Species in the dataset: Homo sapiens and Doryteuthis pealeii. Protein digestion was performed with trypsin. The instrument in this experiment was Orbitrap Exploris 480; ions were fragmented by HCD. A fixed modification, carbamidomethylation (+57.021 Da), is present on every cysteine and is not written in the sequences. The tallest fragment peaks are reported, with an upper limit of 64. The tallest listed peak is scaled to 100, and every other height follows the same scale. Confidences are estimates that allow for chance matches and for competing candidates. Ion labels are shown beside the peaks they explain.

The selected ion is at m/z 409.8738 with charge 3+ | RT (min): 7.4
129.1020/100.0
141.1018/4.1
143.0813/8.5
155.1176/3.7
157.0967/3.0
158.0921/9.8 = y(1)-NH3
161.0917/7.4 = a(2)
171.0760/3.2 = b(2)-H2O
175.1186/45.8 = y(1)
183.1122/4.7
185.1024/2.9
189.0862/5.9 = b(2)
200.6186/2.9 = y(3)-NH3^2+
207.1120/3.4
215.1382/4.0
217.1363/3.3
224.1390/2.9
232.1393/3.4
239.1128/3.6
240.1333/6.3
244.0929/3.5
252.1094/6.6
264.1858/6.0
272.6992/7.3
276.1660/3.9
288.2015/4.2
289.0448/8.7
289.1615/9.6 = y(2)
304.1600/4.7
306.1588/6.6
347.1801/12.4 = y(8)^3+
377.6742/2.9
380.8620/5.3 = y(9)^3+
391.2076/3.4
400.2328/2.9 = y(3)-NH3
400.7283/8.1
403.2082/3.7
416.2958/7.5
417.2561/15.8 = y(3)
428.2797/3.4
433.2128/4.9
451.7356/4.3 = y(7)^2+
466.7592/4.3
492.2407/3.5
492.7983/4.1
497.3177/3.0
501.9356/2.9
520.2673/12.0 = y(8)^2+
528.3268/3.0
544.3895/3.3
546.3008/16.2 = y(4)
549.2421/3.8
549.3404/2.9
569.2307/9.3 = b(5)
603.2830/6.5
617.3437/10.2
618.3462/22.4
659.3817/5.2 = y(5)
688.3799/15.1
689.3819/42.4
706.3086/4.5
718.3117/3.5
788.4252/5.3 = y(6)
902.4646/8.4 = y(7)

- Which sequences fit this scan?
  STHNELEKNR (prob. 0.99)